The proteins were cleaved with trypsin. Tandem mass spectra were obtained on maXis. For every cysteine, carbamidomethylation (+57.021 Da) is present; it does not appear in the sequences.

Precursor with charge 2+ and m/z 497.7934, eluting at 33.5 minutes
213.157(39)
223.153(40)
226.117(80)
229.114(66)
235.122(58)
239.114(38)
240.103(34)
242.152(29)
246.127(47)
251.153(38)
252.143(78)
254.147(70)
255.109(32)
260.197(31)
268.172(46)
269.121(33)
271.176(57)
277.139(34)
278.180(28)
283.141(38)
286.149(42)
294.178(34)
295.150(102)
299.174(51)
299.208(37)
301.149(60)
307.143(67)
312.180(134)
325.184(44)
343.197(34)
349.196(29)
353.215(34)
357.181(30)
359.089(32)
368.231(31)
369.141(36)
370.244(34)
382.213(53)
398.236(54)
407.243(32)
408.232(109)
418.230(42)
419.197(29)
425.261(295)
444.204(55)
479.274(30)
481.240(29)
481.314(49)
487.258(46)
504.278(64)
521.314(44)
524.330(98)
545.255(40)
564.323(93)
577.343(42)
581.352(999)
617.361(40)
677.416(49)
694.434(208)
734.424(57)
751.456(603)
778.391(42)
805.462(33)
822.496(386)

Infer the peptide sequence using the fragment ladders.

Neutral precursor mass: 993.572 Da, from m/z 497.7934 at charge 2+.

y series (read from the C-terminus; start 19.018, water plus a proton):
y2 312.180: +293.162 = tentatively H + R, order unknown
y3 425.261: +113.081 = L/I
y4 524.330: +99.069 = V
y5 581.352: +57.022 = G
y6 694.434: +113.082 = L/I
y7 751.456: +57.022 = G
y8 822.496: +71.040 = A
How far from the last y ion to MH+? 172.08 = tentatively A + T, order unknown

Sequence with mass gaps: [172.08]AGLGVL[293.162]. L = Leu or Ile.

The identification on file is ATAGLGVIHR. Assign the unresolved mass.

The gap of 172.08 is AT, calculated 172.085.
The gap of 293.162 is HR, calculated 293.160.
Total: 993.572 Da calculated, 993.572 Da from the precursor.

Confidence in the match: 0.99
Assignments:
- VI internal, 213.157
- b3-H2O, 226.117
- AGL internal, 242.152
- b4-H2O, 283.141
- y2-NH3, 295.150
- AGLG internal, 299.174
- b4, 301.149
- y2, 312.180
- TAGL internal, 343.197
- GVIH internal, 407.243
- y3-NH3, 408.232
- y3, 425.261
- y4, 524.330
- y5-NH3, 564.323
- y5, 581.352
- y6-NH3, 677.416
- y6, 694.434
- y7-NH3, 734.424
- y7, 751.456
- y8-NH3, 805.462
- y8, 822.496